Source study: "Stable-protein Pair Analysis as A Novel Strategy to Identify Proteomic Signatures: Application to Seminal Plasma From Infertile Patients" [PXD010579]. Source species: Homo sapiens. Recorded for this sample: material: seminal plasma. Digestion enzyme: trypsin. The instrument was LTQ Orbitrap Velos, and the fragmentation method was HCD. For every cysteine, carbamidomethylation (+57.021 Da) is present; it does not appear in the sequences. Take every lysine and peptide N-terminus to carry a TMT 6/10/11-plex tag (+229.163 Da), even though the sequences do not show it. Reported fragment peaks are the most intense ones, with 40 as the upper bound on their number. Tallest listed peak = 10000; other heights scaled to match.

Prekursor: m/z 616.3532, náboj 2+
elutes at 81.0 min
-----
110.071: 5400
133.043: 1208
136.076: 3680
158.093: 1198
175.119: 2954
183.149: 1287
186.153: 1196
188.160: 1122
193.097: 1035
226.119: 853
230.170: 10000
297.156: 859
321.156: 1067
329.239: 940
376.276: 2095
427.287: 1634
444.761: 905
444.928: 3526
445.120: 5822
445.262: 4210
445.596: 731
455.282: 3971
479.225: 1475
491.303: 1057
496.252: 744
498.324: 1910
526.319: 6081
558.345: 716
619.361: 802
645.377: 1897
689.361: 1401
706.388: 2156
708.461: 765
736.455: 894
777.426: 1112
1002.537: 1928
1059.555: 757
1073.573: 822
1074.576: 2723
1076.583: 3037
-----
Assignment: PQAPITGYR
Confidence: 98%
Not ruled out: none
Monoisotopic mass: 1230.6924 Da | Intensity explained: 49% | Backbone bonds with an ion: 4 of 8 | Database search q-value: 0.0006 | Protein match: Fibronectin (FN1, P02751) | Species: Homo sapiens | Measured neutral mass: 1230.692 Da
Assignments:
  136.08 immonium Y
  158.09 y1-NH3
  175.12 y1
  230.17 whole tag
  297.16 internal QAP
  321.16 y2-NH3
  427.29 a2
  455.28 b2
  479.23 y4-NH3
  496.25 y4
  498.32 a3
  526.32 b3
  689.36 y6-NH3
  706.39 y6
  708.46 a5
  736.46 b5
  777.43 y7